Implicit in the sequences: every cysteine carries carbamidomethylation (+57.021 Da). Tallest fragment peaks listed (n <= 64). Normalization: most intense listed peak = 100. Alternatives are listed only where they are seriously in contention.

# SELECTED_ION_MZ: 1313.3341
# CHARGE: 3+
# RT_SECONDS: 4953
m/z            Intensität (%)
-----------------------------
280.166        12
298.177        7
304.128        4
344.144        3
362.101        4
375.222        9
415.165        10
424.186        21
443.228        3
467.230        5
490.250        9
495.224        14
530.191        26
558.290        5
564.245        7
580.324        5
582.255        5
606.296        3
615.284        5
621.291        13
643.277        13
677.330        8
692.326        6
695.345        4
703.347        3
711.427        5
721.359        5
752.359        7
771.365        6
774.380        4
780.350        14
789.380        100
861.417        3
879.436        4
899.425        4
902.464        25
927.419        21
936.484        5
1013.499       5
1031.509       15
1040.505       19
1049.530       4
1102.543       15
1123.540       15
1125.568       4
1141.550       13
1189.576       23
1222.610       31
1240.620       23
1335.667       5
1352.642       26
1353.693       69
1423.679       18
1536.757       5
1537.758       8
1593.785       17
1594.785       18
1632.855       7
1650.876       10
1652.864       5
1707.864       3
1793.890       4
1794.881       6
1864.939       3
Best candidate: IDDAEVHFLTVIPSLPYYASLGLAYSAELPAMDDLK
Reliability: 99%
Could also be: none found
Share of listed intensity explained: 89% | Bonds covered: 23 of 35 | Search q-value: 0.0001 | Protein's organism: Escherichia coli | Measured neutral mass: 3936.980 Da | Residues the ladder does not order: I1-D3, A4-H7, P13-L15, P16-Y18, S20-L21, D34-K36
Interpreted peaks:
- y3, 375.22
- y4, 490.25
- y5, 621.29
- y6, 692.33
- y7, 789.38
- y8, 902.46
- y9, 1031.51
- y10, 1102.54
- y11, 1189.58
- y12, 1352.64
- y13, 1423.68
- y14, 1536.76
- y15, 1593.79
- y17, 1793.89
- y18, 1864.94
- b3, 344.14
- b7, 780.35
- b8, 927.42
- b9, 1040.51
- b10, 1141.55
- b11, 1240.62
- b12, 1353.69
- b15, 1650.88
- y7-H2O, 771.37
- y8-NH3^2, 443.23
- y9-H2O, 1013.50
- b10-H2O, 1123.54
- b11-H2O, 1222.61
- b15-H2O, 1632.86
- a7, 752.36
- a8, 899.43
- int. IPS-H2O, 280.17
- int. IPS, 298.18
- int. MDD, 362.10
- int. PAMD, 415.17
- int. PYY, 424.19
- int. PYYA, 495.22
- int. PAMDD, 530.19
- int. PSLPY, 558.29
- int. PYYAS, 582.26
- int. PAMDDL, 643.28
- int. PSLPYY, 721.36
- y14 M+1, 1537.76
- y15 M+1, 1594.79
- y17 M+1, 1794.88

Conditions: Source species: Escherichia coli. Peptides were produced with trypsin as the protease. Instrument: Q Exactive (fragmentation by HCD).